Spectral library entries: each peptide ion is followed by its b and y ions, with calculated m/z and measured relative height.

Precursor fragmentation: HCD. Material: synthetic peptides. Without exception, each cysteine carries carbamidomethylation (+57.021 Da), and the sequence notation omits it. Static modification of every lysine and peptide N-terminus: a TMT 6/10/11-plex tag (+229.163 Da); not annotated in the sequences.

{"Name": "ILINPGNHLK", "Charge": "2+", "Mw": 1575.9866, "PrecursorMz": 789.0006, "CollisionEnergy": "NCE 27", "peak_list": [[343.254, 569, "b1"], [376.276, 819, "y1"], [447.772, 100, "y6 2+"], [456.338, 649, "b2"], [489.360, 220, "y2"], [504.793, 80, "y7 2+"], [544.824, 60, "b8 2+"], [569.422, 559, "b3"], [617.877, 110, "y9 2+"], [626.419, 180, "y3"], [683.465, 809, "b4"], [740.462, 80, "y4"], [797.483, 110, "y5"], [894.536, 999, "y6"], [951.582, 160, "b7"], [1008.579, 629, "y7"], [1088.641, 170, "b8"], [1121.663, 370, "y8"], [1234.747, 440, "y9"]]}

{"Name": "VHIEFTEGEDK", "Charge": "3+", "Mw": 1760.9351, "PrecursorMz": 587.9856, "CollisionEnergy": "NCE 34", "peak_list": [[233.652, 120, "b2 2+"], [246.155, 10, "y2 2+"], [290.194, 170, "b3 2+"], [329.239, 160, "b1"], [354.716, 999, "b4 2+"], [376.276, 490, "y1"], [428.250, 330, "b5 2+"], [466.298, 949, "b2"], [478.774, 110, "b6 2+"], [491.303, 450, "y2"], [543.295, 50, "b7 2+"], [571.806, 40, "b8 2+"], [579.382, 240, "b3"], [620.345, 170, "y3"], [677.367, 749, "y4"], [708.424, 370, "b4"], [806.409, 230, "y5"], [855.493, 70, "b5"], [907.457, 130, "y6"], [956.540, 20, "b6"], [1054.525, 50, "y7"]]}

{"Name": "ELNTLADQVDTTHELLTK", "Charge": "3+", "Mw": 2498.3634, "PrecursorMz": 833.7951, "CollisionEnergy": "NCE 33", "peak_list": [[359.213, 190, "b1"], [376.276, 539, "y1"], [472.297, 100, "b2"], [477.323, 999, "y2"], [485.300, 689, "y6 2+"], [535.824, 180, "y7 2+"], [586.340, 360, "b3"], [590.407, 929, "y3"], [643.861, 180, "y9 2+"], [687.387, 310, "b4"], [693.396, 80, "y10 2+"], [703.492, 989, "y4"], [757.425, 240, "y11 2+"], [800.472, 350, "b5"], [814.938, 80, "y12 2+"], [832.534, 819, "y5"], [850.457, 70, "y13 2+"], [871.509, 310, "b6"], [898.947, 849, "b14 2+"], [906.999, 30, "y14 2+"], [955.489, 360, "b15 2+"], [957.523, 20, "y15 2+"], [969.593, 360, "y6"], [986.536, 470, "b7"], [1012.031, 160, "b16 2+"], [1014.544, 20, "y16 2+"], [1062.555, 40, "b17 2+"], [1070.641, 120, "y7"], [1071.086, 30, "y17 2+"], [1114.594, 200, "b8"], [1213.663, 110, "b9"], [1286.715, 130, "y9"], [1328.690, 170, "b10"], [1385.784, 40, "y10"], [1429.737, 60, "b11"], [1530.785, 70, "b12"], [1628.869, 10, "y12"]]}

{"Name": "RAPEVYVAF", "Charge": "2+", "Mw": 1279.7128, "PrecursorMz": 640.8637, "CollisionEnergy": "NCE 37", "peak_list": [[166.086, 320, "y1"], [237.123, 160, "y2"], [342.206, 340, "b4 2+"], [386.271, 80, "b1"], [391.740, 320, "b5 2+"], [457.308, 50, "b2"], [473.271, 999, "b6 2+"], [522.806, 410, "b7 2+"], [558.324, 140, "b8 2+"], [683.404, 270, "b4"], [782.472, 350, "b5"], [945.536, 589, "b6"], [1044.604, 120, "b7"], [1115.641, 40, "b8"]]}

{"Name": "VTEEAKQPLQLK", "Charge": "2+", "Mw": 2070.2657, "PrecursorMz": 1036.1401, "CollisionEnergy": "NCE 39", "peak_list": [[329.239, 400, "b1"], [376.276, 689, "y1"], [430.286, 160, "b2"], [489.360, 440, "y2"], [558.837, 120, "b6 2+"], [559.329, 290, "b3"], [617.418, 310, "y3"], [622.866, 310, "b7 2+"], [656.939, 50, "y7 2+"], [688.371, 450, "b4"], [692.458, 130, "y8 2+"], [727.935, 140, "b9 2+"], [730.502, 80, "y4"], [756.979, 80, "y9 2+"], [759.409, 250, "b5"], [791.964, 150, "b10 2+"], [827.555, 999, "y5"], [848.506, 60, "b11 2+"], [872.024, 80, "y11 2+"], [955.614, 140, "y6"], [1116.667, 350, "b6"], [1244.725, 370, "b7"], [1312.872, 40, "y7"], [1341.778, 40, "b8"], [1383.909, 60, "y8"], [1454.862, 40, "b9"], [1582.921, 40, "b10"]]}

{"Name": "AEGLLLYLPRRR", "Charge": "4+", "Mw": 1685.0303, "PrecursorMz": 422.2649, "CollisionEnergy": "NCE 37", "peak_list": [[175.119, 290, "y1"], [292.691, 40, "y4 2+"], [301.207, 140, "b1"], [325.207, 10, "y7 3+"], [331.220, 10, "y2"], [349.233, 60, "y5 2+"], [430.250, 320, "b2"], [430.764, 450, "y6 2+"], [487.271, 999, "b3"], [543.848, 260, "y8 2+"], [584.374, 20, "y4"], [600.355, 529, "b4"], [713.440, 90, "b5"]]}

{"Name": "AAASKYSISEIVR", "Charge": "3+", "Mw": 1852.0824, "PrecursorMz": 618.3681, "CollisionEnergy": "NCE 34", "peak_list": [[175.119, 659, "y1"], [274.187, 50, "y2"], [301.207, 240, "b1"], [372.244, 150, "b2"], [387.271, 190, "y3"], [443.282, 140, "b3"], [444.289, 240, "b5 2+"], [516.314, 30, "y4"], [525.821, 180, "b6 2+"], [530.314, 50, "b4"], [569.337, 350, "b7 2+"], [603.346, 110, "y5"], [625.879, 230, "b8 2+"], [662.395, 40, "y9 2+"], [669.395, 280, "b9 2+"], [705.911, 90, "y10 2+"], [716.430, 90, "y6"], [733.916, 999, "b10 2+"], [741.430, 120, "y11 2+"], [776.948, 270, "y12 2+"], [790.458, 230, "b11 2+"], [803.462, 170, "y7"], [839.993, 230, "b12 2+"], [966.525, 170, "y8"], [1410.815, 30, "y10"], [1466.826, 70, "b10"], [1481.853, 30, "y11"]]}

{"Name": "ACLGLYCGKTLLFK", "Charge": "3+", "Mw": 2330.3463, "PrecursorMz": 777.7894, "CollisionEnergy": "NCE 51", "peak_list": [[301.207, 859, "b1"], [376.276, 400, "y1"], [461.238, 999, "b2"], [523.344, 260, "y2"], [574.322, 340, "b3"], [631.344, 929, "b4"], [636.428, 110, "y3"], [741.404, 20, "b9 2+"], [744.428, 360, "b5"], [749.512, 40, "y4"], [850.560, 30, "y5"], [907.491, 120, "b6"], [1067.521, 30, "b7"], [1124.543, 20, "b8"]]}

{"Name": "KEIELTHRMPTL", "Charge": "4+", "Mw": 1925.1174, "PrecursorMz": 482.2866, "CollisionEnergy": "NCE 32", "peak_list": [[132.102, 280, "y1"], [233.150, 50, "y2"], [294.218, 30, "b1 2+"], [330.202, 70, "y3"], [358.739, 190, "b2 2+"], [377.705, 110, "y6 2+"], [415.281, 290, "b3 2+"], [428.229, 30, "y7 2+"], [437.268, 30, "b7 3+"], [479.802, 999, "b4 2+"], [489.301, 709, "b8 3+"], [532.981, 390, "b9 3+"], [536.344, 450, "b5 2+"], [565.332, 90, "b10 3+"], [586.868, 200, "b6 2+"], [599.015, 430, "b11 3+"], [617.344, 160, "y5"], [655.398, 60, "b7 2+"], [733.448, 20, "b8 2+"], [754.403, 210, "y6"], [855.451, 60, "y7"]]}

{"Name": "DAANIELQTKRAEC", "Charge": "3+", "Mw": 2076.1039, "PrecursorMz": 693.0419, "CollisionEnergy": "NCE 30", "peak_list": [[179.048, 212, "y1"], [308.091, 35, "y2"], [345.197, 458, "b1"], [379.128, 12, "y3"], [416.234, 176, "b2"], [446.747, 47, "y5 2+"], [487.271, 200, "b3"], [497.271, 71, "y6 2+"], [535.229, 71, "y4"], [561.300, 82, "y7 2+"], [601.314, 670, "b4"], [617.842, 999, "y8 2+"], [682.364, 117, "y9 2+"], [714.398, 294, "b5"], [738.906, 71, "y10 2+"], [771.948, 117, "b10 2+"], [795.927, 82, "y11 2+"], [831.446, 117, "y12 2+"], [843.441, 517, "b6"], [866.964, 341, "y13 2+"], [892.487, 24, "y5"], [956.525, 82, "b7"], [993.535, 35, "y6"], [1084.584, 35, "b8"], [1121.594, 35, "y7"], [1234.677, 47, "y8"], [1363.720, 24, "y9"]]}